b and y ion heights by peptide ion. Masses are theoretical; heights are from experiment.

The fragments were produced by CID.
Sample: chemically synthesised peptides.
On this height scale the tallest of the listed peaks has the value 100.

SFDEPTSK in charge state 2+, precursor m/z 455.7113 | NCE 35
234.145 1 y2
235.108 29 b2
350.135 8 b3
412.195 4 y7 2+
432.245 11 y4
479.177 4 b4
561.288 8 y5
676.315 100 y6
677.278 28 b6

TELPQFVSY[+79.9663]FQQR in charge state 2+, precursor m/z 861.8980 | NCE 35
431.236 2 y3
569.293 1 b5
578.305 6 y4
690.311 100 y10 2+
716.361 5 b6
746.853 29 y11 2+
815.430 13 b7
821.334 5 y5
902.462 1 b8
908.366 27 y6
1007.435 12 y7
1145.491 3 b9
1154.503 9 y8
1292.560 2 b10
1379.614 7 y10
1420.618 1 b11
1548.677 1 b12

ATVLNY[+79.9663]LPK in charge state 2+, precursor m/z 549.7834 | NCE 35
173.092 4 b2
244.166 32 y2
272.160 12 b3
357.250 21 y3
385.245 18 b4
414.207 5 y6 2+
463.741 81 y7 2+
499.287 5 b5
514.265 10 y8 2+
600.279 21 y4
714.322 100 y5
742.317 6 b6
827.406 96 y6
855.401 30 b7
926.475 31 y7
952.454 3 b8

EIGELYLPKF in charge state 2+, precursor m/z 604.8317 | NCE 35
243.134 4 b2
294.181 7 y2
300.155 10 b3
391.234 100 y3
429.198 3 b4
483.768 4 y8 2+
504.318 57 y4
522.292 2 b9 2+
540.310 1 y9 2+
542.282 5 b5
667.381 39 y5
705.345 11 b6
780.465 39 y6
818.429 30 b7
909.508 2 y7
915.482 2 b8
966.529 30 y8
1043.577 3 b9

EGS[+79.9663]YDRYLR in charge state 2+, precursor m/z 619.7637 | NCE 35
175.119 6 y1
288.203 18 y2
304.187 46 y4 2+
354.070 1 b3
361.701 15 y5 2+
394.634 1 b6 2+
443.233 100 y6 2+
451.266 26 y3
517.133 6 b4
526.732 41 y7 2+
532.708 1 b8 2+
555.242 19 y8 2+
607.367 12 y4
632.160 7 b5
722.394 7 y5
788.261 3 b6
885.458 4 y6
951.324 2 b7
1064.408 5 b8
1109.478 1 y8

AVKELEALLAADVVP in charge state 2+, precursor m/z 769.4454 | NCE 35
314.207 3 y3
371.211 2 b7 2+
428.250 2 b4
429.234 2 y4
500.271 6 y5
541.334 3 b5
571.309 8 y6
612.845 5 b12 2+
662.380 44 b13 2+
670.377 6 b6
684.393 14 y7
711.914 100 b14 2+
733.927 1 y14 2+
741.414 8 b7
797.477 5 y8
854.498 16 b8
868.514 4 y9
967.582 24 b9
997.556 2 y10
1038.619 9 b10
1109.656 10 b11
1110.641 5 y11
1224.683 2 b12
1323.752 13 b13
1422.820 19 b14

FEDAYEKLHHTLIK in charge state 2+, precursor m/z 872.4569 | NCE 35
260.197 2 y2
277.118 3 b2
373.281 4 y3
392.145 9 b3
463.182 4 b4
474.329 11 y4
559.838 1 y9 2+
611.388 20 y5
626.246 5 b5
635.796 2 b10 2+
641.369 5 y10 2+
676.888 34 y11 2+
686.320 6 b11 2+
734.401 44 y12 2+
742.862 32 b12 2+
748.446 31 y6
755.288 8 b6
798.923 2 y13 2+
799.404 100 b13 2+
861.531 21 y7
883.383 3 b7
989.625 22 y8
996.467 21 b8
1118.668 18 y9
1133.526 25 b9
1270.585 18 b10
1281.731 9 y10
1352.769 2 y11
1371.633 7 b11
1467.795 5 y12
1484.717 8 b12
1597.801 3 b13

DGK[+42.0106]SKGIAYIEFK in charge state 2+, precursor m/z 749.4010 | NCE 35
294.181 21 y2
343.161 20 b3
400.219 1 b8 2+
423.224 8 y3
430.193 5 b4
481.751 4 b9 2+
534.808 2 y9 2+
536.308 10 y4
538.293 2 b10 2+
558.288 2 b5
578.324 2 y10 2+
602.814 3 b11 2+
615.310 3 b6
663.377 9 y11 2+
676.348 1 b12 2+
691.888 100 y12 2+
699.371 12 y5
728.394 13 b7
770.408 20 y6
799.431 8 b8
883.492 5 y7
940.514 50 y8
962.494 14 b9
1068.609 15 y9
1075.578 14 b10
1155.641 29 y10
1204.621 33 b11
1351.689 9 b12